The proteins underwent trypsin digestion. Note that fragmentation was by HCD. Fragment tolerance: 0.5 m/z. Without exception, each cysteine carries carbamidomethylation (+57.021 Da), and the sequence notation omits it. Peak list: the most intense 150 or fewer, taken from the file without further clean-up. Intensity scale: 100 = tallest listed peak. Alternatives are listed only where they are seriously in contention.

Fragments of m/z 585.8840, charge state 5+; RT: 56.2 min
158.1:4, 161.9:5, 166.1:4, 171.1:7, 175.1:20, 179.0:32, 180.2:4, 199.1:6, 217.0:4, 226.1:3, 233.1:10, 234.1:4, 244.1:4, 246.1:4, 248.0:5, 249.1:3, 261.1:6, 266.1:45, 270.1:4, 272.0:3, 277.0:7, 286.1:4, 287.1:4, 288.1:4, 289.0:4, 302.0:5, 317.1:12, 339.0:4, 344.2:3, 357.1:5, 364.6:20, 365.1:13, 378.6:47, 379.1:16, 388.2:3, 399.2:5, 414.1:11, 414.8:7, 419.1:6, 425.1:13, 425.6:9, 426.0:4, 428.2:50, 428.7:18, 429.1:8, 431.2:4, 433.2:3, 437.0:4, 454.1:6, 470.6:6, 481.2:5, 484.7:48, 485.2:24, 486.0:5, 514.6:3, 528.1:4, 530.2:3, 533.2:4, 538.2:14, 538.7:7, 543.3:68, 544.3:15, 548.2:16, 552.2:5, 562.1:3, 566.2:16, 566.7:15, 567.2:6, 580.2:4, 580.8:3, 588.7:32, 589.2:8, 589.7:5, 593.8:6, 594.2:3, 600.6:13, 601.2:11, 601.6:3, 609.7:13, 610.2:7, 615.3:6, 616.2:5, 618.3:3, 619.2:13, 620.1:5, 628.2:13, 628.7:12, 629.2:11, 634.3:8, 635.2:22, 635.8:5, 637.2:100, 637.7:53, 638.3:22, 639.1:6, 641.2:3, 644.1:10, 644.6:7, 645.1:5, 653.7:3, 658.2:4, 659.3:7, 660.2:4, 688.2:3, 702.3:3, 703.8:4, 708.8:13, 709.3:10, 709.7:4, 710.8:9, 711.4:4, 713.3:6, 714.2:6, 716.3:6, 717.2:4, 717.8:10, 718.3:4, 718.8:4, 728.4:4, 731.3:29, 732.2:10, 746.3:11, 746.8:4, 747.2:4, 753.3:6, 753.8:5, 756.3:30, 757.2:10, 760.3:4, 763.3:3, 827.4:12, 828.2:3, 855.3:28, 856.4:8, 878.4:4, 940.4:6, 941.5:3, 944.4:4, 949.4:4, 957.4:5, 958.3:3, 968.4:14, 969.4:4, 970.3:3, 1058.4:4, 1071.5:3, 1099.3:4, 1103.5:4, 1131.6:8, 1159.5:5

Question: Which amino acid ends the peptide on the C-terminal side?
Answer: R, arginine.

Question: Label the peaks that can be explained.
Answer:
  637.2 y11++
  543.3 y5+
  484.7 b8++
  378.6 b6++
  588.7 y10++
  756.3 b6+
  855.3 b7+
  175.1 y1+
  428.7 b7++
  566.2 b9++
  548.2 b4+
  544.3 y5+ M+1
  968.4 b8+
  609.7 b10++
  619.2 b5+
  708.8 b12-H2O++
  317.1 y3+
  746.3 y13++
  717.8 b12++
  757.2 b6+ M+1
  710.8 y12++
  856.4 b7+ M+1
  1131.6 b9+
  620.1 b5+ M+1
  658.2 y6+
  969.4 b8+ M+1
  246.1 y2+
  433.2 b3+
  530.2 b4-H2O+

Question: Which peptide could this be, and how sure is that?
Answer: FREDAHVLYSSEAFPTNFRDPEAAR
Estimated confidence: 99%